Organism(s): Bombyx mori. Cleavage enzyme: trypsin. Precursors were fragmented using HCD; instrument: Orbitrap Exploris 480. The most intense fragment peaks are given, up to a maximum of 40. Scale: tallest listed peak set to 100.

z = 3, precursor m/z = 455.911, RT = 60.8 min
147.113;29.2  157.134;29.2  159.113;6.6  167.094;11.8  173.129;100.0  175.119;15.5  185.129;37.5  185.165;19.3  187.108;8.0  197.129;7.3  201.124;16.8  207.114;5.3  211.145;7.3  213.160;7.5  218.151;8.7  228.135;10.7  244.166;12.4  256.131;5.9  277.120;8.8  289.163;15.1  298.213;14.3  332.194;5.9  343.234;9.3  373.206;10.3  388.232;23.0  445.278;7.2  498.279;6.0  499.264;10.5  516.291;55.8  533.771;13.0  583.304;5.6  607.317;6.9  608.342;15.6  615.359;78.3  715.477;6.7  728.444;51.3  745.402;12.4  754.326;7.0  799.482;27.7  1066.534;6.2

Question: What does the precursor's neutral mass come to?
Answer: By the relation M = (m/z − 1.00728) × 3, M is 1364.711 Da.

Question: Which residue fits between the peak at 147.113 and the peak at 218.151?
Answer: They sit 71.038 apart, and that matches alanine (A) (residue mass 71.037).

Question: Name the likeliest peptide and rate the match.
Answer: TVVSSFHYLNAK
Estimated probability: 99%

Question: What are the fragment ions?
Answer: y_1 147.113, y_2 218.151, y_3 332.194, y_4 445.278, y_5 608.342, y_6 745.402, y_6++ 373.206, y_9 1066.534, y_9++ 533.771, y_10++ 583.304, b_2 201.124, a_2 173.129
Probable co-eluting peptide: LAIVQVGGR, charge 2, m/z 456.79; its peaks: y_1 175.119, b_2 185.129, y_3 289.163, b_3 298.213, y_4 388.232, y_5 516.291, y_6 615.359, y_7 728.444, y_8 799.482